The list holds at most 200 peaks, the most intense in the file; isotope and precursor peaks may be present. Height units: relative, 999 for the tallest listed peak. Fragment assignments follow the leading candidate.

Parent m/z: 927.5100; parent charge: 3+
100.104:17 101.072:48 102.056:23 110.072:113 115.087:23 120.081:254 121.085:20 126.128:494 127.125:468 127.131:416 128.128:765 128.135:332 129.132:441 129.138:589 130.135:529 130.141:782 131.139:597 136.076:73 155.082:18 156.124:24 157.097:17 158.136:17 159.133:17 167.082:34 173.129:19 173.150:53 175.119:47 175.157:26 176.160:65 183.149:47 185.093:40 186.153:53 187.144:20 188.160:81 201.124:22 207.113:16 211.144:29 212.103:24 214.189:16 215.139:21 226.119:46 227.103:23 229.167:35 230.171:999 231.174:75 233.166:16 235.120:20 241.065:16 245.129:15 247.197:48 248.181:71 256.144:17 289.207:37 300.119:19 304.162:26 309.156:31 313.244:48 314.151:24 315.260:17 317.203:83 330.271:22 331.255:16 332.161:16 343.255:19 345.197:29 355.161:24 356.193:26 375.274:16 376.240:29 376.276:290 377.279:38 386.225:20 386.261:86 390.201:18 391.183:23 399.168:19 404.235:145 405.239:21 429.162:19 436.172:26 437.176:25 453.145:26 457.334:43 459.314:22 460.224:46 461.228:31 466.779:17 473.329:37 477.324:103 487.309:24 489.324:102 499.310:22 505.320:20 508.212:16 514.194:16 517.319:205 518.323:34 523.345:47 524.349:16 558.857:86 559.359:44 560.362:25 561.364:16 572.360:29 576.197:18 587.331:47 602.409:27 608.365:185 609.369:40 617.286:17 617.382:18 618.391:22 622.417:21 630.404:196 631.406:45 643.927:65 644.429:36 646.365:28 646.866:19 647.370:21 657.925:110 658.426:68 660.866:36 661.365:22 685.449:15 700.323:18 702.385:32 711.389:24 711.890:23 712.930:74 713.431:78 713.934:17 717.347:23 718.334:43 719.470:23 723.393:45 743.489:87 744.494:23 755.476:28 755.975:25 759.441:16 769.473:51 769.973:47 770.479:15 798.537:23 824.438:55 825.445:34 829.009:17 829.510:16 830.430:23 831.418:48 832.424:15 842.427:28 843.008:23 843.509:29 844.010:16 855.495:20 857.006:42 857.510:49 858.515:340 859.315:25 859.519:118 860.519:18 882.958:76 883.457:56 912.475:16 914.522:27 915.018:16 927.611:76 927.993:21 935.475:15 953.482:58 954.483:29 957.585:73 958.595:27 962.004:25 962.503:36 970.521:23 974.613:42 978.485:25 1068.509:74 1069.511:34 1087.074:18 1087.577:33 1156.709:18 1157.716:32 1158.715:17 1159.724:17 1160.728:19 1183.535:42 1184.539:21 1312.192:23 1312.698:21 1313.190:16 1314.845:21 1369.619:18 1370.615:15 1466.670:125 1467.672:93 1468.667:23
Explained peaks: y1 at 376.276, y2 at 477.324, y3 at 608.365, y4 at 723.393, y5 at 824.438, y6 at 953.482, y7 at 1068.509, y8 at 1183.535, y9 at 1369.619, y10 at 1466.670, y11^2 at 912.475, y12^2 at 962.004, b1 at 317.203, b2 at 404.235, b3 at 517.319, b4 at 630.404, b5 at 743.489, b6 at 858.515, b7 at 957.585, b8 at 1314.845, b8^2 at 657.925, b11^2 at 857.006, b12^2 at 914.522, b15^2 at 1087.074, y2-H2O at 459.314, y6-H2O at 935.475, b2-H2O at 386.225, b3-H2O at 499.310, b13-NH3^2 at 970.521, a1 at 289.207, a2 at 376.240, a3 at 489.324, a4 at 602.409, int PWD at 399.168, int PWDD at 514.194, int DVK(+229.16) at 572.360, int LDVK(+229.16) at 685.449, immonium E at 102.056, cleaved tag at 230.171, tag reporter at 126.128, tag reporter at 127.125, tag reporter at 127.131, tag reporter at 128.128, tag reporter at 128.135, tag reporter at 129.132, tag reporter at 129.138, tag reporter at 130.135, tag reporter at 130.141, tag reporter at 131.139, cleaved tag iso1 at 231.174, y1 iso1 at 377.279, b2 iso1 at 405.239, b3 iso1 at 518.323, y3 iso1 at 609.369, b4 iso1 at 631.406, b8^2 iso1 at 658.426, b5 iso1 at 744.494, y5 iso1 at 825.445, b11^2 iso1 at 857.510, b6 iso1 at 859.519, b6 iso2 at 860.519, b12^2 iso1 at 915.018, y6 iso1 at 954.483, b7 iso1 at 958.595, y12^2 iso1 at 962.503, y7 iso1 at 1069.511, b15^2 iso1 at 1087.577, y8 iso1 at 1184.539, y9 iso1 at 1370.615, y10 iso1 at 1467.672, y10 iso2 at 1468.667
Sequence: (+229.16)-SSILLDVK(+229.16)PWDDETDMTK(+229.16) (99%)
Chemical formula: C115[13C]12H205N24[15N]3O39S
Intensity explained: 70%
Bond coverage: 17 of 17

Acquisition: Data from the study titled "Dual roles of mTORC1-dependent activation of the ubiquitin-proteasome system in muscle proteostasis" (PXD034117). Sample from Mus musculus. Digestion of the proteins employed trypsin. Acquisition was done on Q Exactive HF.